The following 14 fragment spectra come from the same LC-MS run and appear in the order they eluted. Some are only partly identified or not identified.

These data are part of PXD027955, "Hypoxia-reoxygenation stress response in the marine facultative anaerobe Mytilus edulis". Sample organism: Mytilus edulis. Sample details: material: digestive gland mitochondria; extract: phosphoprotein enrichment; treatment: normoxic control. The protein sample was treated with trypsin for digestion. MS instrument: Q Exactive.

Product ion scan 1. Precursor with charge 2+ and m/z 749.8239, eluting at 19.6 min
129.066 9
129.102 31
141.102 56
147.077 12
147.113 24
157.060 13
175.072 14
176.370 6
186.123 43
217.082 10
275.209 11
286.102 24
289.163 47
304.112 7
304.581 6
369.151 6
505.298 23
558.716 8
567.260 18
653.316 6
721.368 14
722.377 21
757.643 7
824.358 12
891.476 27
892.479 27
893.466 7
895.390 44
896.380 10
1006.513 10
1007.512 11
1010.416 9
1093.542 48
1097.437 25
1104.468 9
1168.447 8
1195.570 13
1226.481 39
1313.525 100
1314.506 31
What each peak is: no assignments
Match: no confident match
Neutral mass: 1497.633 Da

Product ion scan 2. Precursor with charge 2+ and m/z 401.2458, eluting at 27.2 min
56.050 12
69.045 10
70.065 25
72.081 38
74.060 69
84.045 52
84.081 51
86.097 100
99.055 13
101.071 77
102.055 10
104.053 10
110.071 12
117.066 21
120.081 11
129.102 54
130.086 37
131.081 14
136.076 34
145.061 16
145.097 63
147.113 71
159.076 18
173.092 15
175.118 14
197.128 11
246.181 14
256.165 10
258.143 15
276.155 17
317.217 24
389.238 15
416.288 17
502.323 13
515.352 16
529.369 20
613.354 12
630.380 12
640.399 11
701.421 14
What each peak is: 147.113: y1 +K | 246.181: y2 +V | 317.217: y3 +A | 416.288: y4 +V | 529.369: y5 +L | 145.061: b2 +GS | 129.102: y1-H2O | 130.086: y1-NH3 | 640.399: y6-NH3 | 117.066: a2 | 72.081: immonium V | 84.045: immonium Q-NH3 | 84.081: immonium K-NH3 | 86.097: immonium L/I | 101.071: immonium Q
Match: GSQLVAVK - probable
PTMs: none | Elemental formula: C35H64N10O11 | Explained intensity: 56% | Bond coverage: 6 of 7 | Neutral mass: 800.477 Da

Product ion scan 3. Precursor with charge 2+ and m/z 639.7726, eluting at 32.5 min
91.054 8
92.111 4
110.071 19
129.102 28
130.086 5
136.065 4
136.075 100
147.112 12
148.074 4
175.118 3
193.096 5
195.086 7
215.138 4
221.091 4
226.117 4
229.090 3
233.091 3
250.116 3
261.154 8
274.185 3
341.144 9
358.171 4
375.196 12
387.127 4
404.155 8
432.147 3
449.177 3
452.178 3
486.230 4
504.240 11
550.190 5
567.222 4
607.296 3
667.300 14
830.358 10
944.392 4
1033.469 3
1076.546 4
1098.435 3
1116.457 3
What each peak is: no assignments
Match: no peptide assigned
Neutral mass: 1277.531 Da

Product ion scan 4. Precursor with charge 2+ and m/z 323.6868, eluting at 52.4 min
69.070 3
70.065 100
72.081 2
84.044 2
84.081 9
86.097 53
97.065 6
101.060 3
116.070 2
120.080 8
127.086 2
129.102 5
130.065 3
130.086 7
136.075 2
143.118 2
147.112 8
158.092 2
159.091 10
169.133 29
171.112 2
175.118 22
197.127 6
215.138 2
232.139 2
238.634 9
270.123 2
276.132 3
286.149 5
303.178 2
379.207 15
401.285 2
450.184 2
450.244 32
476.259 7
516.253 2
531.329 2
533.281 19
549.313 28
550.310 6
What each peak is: no assignments
Match: unidentified
Neutral mass: 645.359 Da

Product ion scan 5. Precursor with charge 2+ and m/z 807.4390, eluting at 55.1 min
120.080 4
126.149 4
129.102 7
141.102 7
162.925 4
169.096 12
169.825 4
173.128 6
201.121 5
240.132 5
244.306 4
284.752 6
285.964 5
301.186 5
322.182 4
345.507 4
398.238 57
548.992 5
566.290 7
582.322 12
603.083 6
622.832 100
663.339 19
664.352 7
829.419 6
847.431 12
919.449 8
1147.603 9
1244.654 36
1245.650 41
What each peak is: no assignments
Match: unknown
Neutral mass: 1612.863 Da

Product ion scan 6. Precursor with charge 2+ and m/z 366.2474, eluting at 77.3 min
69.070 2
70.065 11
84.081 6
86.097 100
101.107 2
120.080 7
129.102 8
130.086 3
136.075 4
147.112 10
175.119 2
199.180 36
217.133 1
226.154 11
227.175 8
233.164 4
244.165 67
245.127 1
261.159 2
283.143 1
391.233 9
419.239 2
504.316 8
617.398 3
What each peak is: no assignments
Match: no reliable match
Neutral mass: 730.480 Da

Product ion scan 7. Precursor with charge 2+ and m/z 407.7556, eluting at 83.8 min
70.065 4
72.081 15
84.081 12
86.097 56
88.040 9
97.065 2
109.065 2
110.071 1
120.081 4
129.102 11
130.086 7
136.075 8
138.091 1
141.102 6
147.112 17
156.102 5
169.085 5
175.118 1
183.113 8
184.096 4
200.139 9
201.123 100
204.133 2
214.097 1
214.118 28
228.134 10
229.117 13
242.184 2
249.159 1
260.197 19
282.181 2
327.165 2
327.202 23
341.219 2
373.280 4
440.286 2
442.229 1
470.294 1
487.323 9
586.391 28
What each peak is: 147.112: y1 +K | 260.197: y2 +L | 373.280: y3 +I | 487.323: y4 +N | 586.391: y5 +V | 229.117: b2 +LD | 442.229: b4 +VN | 129.102: y1-H2O | 130.086: y1-NH3 | 242.184: y2-H2O | 470.294: y4-NH3 | 201.123: a2 | 200.139: internal NI-CO | 214.118: internal VN | 228.134: internal NI | 327.202: internal VNI | 341.219: internal NIL | 440.286: internal VNIL | 72.081: immonium V | 84.081: immonium K-NH3 | 86.097: immonium L/I | 88.040: immonium D
Match: LDVNILK - possible; alternatively LDVNIIK - possible
Neutral mass: 813.497 Da

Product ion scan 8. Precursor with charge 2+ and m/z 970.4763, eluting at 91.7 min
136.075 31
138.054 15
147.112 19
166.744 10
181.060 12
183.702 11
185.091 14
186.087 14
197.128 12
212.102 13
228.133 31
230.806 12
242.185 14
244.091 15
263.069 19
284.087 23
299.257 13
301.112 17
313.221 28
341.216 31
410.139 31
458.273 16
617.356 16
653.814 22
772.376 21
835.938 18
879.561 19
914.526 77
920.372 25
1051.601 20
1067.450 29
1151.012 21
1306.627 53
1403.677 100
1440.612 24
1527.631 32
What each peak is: no assignments
Match: no peptide assigned
Neutral mass: 1938.938 Da

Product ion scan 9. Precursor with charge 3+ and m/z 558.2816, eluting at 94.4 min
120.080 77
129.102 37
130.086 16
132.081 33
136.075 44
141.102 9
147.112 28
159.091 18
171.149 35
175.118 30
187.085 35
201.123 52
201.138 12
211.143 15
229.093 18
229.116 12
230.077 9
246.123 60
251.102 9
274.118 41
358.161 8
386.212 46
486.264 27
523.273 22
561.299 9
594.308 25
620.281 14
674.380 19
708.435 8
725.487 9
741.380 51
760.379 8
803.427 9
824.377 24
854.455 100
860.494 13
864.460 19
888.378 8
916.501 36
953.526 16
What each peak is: 175.118: y1 +R | 386.212: y3 +PN | 523.273: y4 +H | 594.308: y5 +A | 741.380: y6 +F | 854.455: y7 +L | 953.526: y8 +V | 274.118: b2 +SW | 246.123: a2 | 229.093: internal NN | 120.080: immonium F | 159.091: immonium W
Match: SWFANNVLFAHPNR - confident
PTMs: none | Elemental formula: C78H109N23O19 | Explained intensity: 48% | Bond coverage: 8 of 13 | Neutral mass: 1671.823 Da

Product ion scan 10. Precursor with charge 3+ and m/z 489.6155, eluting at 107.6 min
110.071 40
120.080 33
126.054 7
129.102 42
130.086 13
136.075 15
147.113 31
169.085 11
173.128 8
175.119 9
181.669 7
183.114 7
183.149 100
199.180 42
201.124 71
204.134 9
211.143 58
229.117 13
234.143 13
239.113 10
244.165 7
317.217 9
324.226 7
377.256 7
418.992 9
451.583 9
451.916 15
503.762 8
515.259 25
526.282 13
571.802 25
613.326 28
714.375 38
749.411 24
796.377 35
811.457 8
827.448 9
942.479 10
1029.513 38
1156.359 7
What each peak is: no assignments
Match: unassigned
Neutral mass: 1465.825 Da

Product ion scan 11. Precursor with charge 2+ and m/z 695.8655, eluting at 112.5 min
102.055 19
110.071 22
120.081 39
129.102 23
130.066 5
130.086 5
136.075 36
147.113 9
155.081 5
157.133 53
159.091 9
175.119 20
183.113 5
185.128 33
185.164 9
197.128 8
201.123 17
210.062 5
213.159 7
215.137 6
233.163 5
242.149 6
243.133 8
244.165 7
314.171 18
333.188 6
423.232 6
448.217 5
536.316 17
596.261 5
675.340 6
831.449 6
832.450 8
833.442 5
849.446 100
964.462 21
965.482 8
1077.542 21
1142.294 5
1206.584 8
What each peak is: 147.113: y1 +K | 964.462: y8 | 1077.542: y9 +I | 1206.584: y10 +E | 185.128: b2 +LA | 314.171: b3 +E | 129.102: y1-H2O | 130.086: y1-NH3 | 157.133: a2 | 102.055: immonium E
Match: LAEIQTQISEMK - likely
Neutral mass: 1389.716 Da

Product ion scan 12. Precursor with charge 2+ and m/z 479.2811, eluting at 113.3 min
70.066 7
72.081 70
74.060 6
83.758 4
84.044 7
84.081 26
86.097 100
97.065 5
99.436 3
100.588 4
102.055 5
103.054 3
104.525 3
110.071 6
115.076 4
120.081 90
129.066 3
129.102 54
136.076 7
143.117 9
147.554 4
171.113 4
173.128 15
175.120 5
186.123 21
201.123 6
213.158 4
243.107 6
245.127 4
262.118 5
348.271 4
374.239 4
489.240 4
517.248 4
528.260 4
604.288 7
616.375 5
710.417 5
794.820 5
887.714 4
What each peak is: no assignments
Match: unidentified
Neutral mass: 956.548 Da

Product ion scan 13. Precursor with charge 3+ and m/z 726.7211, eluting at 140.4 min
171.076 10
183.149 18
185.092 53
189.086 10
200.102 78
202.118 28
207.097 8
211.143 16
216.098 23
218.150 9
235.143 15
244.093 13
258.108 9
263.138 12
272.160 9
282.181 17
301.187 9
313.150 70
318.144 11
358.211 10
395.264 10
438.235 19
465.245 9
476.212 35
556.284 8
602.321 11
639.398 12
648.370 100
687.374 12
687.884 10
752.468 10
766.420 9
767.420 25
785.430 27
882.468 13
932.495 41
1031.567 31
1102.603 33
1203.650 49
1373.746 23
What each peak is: no assignments
Match: unassigned
Neutral mass: 2177.141 Da

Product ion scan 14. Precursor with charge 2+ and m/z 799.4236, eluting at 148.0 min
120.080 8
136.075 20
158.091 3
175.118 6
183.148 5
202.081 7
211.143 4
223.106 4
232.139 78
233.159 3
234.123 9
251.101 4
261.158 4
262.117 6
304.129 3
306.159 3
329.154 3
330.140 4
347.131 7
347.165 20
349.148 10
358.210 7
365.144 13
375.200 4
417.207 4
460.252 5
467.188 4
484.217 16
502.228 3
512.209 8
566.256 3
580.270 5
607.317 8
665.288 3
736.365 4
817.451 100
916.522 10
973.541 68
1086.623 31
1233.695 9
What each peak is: no assignments
Match: unassigned
Neutral mass: 1596.833 Da